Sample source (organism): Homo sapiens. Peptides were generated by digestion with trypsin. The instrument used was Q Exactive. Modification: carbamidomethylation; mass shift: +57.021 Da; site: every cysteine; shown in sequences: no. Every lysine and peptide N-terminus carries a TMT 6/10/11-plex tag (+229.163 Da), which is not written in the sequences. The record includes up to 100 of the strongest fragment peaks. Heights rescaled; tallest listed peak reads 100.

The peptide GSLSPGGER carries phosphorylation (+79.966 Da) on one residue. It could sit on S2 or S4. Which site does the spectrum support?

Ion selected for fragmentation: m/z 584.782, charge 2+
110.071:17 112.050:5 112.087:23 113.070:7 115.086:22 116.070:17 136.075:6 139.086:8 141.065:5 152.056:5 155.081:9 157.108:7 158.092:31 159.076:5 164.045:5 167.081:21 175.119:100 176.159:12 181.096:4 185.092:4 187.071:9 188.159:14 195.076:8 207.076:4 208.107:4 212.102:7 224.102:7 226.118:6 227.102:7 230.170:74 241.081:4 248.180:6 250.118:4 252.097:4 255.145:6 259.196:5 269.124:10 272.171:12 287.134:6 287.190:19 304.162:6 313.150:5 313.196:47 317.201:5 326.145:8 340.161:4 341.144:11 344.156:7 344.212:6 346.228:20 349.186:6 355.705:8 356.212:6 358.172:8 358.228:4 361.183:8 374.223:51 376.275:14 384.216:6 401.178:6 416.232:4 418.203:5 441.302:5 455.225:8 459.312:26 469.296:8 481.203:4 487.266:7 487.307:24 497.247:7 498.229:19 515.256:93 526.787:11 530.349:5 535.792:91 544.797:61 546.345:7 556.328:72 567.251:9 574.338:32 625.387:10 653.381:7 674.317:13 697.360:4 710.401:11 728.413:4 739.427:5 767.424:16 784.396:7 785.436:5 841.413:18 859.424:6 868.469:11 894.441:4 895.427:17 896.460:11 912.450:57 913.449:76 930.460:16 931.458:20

The site is S4, and the peptide is written GSLS(ph)PGGER. It is S4, and not S2, that fits b2 at 374.223 and b3 at 487.307.

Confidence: secure, 99%
Fragment annotation: immonium R-NH3 (112.087), internal PG (155.081), y1-H2O (157.108), y1-NH3 (158.092), internal GE-CO (159.076), y1 (175.119), internal GE (187.071), internal PGG (212.102), tag ion (230.170), a1 (259.196), y2-NH3 (287.134), b1 (287.190), y2 (304.162), internal PGGE (341.144), y3-NH3 (344.156), a2 (346.228), y7-H3PO4²⁺ (349.186), b2-H2O (356.212), y3 (361.183), b2 (374.223), y4-NH3 (401.178), y4 (418.203), a3 (459.312), b3-H2O (469.296), b3 (487.307), y5-H2O (497.247), y5-NH3 (498.229), y5 (515.256), prec-H3PO4²⁺ (535.792), b4-H3PO4 (556.328), b5-H3PO4 (653.381), y7-H3PO4 (697.360), b6-H3PO4 (710.401), b7-H3PO4 (767.424), y8-H3PO4 (784.396), b8-H3PO4 (896.460)